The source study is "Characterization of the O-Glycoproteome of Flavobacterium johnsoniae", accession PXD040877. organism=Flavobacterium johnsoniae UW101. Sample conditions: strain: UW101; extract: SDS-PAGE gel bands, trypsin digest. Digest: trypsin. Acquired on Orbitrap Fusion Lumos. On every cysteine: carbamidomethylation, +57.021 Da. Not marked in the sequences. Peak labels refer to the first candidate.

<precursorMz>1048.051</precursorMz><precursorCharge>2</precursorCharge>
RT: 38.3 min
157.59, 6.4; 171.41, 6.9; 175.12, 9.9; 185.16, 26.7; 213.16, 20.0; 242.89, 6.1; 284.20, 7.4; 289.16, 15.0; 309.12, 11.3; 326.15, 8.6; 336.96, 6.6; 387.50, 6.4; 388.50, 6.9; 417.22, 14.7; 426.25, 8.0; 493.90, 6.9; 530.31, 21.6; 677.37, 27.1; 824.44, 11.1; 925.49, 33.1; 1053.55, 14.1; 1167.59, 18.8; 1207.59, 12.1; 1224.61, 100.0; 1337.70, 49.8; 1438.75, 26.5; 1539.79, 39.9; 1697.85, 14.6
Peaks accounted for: 175.12 y1 | 185.16 a2 | 213.16 b2 | 284.20 b3 | 289.16 y2 | 417.22 y3 | 530.31 y4 | 677.37 y5 | 824.44 y6 | 925.49 y7 | 1053.55 y8 | 1167.59 y9 | 1207.59 y10-NH3 | 1224.61 y10 | 1337.70 y11 | 1438.75 y12 | 1539.79 y13 | 1697.85 y15
Call: VIANGTTTLGNQTFFLQNR [0.99]
Modifications: none
Molecular formula: C92H147N27O29
Calculated mass: 2094.0858 Da
Intensity explained: 86%
Cleavages seen: 16 of 18
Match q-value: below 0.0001
Order not shown by the fragments: V1-I2, G5-T6